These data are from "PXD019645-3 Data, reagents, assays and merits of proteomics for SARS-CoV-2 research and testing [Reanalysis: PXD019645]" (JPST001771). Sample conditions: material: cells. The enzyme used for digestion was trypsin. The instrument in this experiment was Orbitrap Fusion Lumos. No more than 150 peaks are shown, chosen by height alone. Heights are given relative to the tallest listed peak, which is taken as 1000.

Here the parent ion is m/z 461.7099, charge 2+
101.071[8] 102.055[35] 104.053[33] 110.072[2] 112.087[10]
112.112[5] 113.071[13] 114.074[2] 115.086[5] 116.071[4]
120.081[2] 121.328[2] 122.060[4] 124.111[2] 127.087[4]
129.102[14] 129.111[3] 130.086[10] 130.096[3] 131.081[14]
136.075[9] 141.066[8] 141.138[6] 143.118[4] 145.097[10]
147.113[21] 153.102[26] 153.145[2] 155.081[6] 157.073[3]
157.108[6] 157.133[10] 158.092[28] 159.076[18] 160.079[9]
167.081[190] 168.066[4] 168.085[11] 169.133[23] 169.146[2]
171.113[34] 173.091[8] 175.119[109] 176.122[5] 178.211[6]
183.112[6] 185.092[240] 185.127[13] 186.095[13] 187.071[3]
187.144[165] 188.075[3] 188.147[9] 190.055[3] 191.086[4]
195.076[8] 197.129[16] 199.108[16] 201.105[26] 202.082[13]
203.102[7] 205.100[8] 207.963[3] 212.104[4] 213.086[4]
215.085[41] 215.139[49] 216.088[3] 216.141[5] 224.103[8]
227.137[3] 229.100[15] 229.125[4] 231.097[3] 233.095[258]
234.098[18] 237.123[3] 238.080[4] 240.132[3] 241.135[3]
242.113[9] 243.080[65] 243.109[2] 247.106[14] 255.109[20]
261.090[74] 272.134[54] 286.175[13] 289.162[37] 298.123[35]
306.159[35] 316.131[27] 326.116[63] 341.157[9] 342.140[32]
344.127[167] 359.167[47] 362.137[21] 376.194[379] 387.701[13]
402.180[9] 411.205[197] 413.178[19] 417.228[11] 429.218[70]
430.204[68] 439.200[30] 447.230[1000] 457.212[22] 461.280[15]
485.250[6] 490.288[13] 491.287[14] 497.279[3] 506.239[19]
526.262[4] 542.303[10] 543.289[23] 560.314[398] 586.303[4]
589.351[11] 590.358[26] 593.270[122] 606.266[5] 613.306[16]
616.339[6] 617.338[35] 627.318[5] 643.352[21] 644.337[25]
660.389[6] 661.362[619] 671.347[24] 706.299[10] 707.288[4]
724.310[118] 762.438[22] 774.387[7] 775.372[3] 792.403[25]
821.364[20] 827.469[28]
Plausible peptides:
* TPMSAEMR [probable]
PTMs: none; Calculated monoisotopic mass: 921.4048 Da; Mass error: +0.5 ppm; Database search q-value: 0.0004; Neutral mass: 921.405 Da; Order not shown by the fragments: A5-E6
What each peak is: immonium E at 102.06; immonium M at 104.05; immonium R-NH3 at 112.09; y1-H2O at 157.11; y1-NH3 at 158.09; a2 at 171.11; y1 at 175.12; y1+i at 176.12; b2 at 199.11; y2 at 306.16; y7-H2O(2+) at 402.18; y4 at 506.24; y5 at 593.27; y6-H2O at 706.30; y6-NH3 at 707.29; y6 at 724.31; y7 at 821.36